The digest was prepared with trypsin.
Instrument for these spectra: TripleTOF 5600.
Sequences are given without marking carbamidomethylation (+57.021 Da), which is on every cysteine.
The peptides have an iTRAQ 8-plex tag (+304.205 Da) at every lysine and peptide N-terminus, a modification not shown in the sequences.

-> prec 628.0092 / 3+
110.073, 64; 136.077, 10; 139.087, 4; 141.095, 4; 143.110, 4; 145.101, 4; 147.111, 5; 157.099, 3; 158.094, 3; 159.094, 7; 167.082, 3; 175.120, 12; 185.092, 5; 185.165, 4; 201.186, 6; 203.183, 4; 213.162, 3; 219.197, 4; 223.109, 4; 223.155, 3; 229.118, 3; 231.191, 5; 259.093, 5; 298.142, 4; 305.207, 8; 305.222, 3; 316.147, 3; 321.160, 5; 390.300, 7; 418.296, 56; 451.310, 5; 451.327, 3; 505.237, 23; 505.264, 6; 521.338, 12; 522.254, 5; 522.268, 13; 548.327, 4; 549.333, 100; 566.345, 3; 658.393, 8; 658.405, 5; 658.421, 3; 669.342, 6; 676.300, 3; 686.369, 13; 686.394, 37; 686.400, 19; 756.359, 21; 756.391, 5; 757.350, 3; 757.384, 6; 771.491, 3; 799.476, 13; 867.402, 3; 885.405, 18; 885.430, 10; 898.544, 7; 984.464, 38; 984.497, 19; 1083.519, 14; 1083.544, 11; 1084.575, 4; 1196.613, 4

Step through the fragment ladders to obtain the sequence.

The precursor ion (m/z 628.0092, charge 3+) has a neutral mass of 1881.006 Da.

Beginning at water plus a proton (19.018), read the y ions from the C-terminus:
y1 175.120: +156.102 = R
y? 522.268: +347.148 = a gap, not read here
y? 669.342: +147.074 = F
y? 756.359: +87.017 = S
y? 885.405: +129.046 = E
y? 984.464: +99.059 = V
y? 1083.544: +99.080 = V
y? 1196.613: +113.069 = L/I
From the last y ion to the whole peptide (MH+): 685.40 = a gap, not read here

Start at 1.007 (a proton) and follow the b series from the N-terminus:
b1 418.296: +417.289 = L/I with the terminal +304.21
b2 549.333: +131.037 = M
b3 686.394: +137.061 = H
b4 799.476: +113.082 = L/I
b5 898.544: +99.068 = V

Result: LMHLVVESF<gap 347.148>R, incomplete where a mass is shown. Mass does not tell L from I, so L stands for either.

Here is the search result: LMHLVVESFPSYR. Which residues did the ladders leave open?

The gap of 347.148 is PSY, calculated 347.148.
The peptide's calculated mass is 1881.013 Da.

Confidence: near certain, 99%
Identified fragments: 175.12 y1; 522.27 y4; 669.34 y5; 756.36 y6; 885.41 y7; 984.46 y8; 1083.54 y9; 1196.61 y10; 418.30 b1; 549.33 b2; 686.39 b3; 799.48 b4; 898.54 b5; 158.09 y1-NH3; 321.16 y2-NH3; 505.24 y4-NH3; 867.40 y7-H2O; 390.30 a1; 521.34 a2; 658.41 a3; 167.08 int. PS-H2O; 185.09 int. PS; 229.12 int. VE; 316.15 int. VES; 110.07 imm H; 136.08 imm Y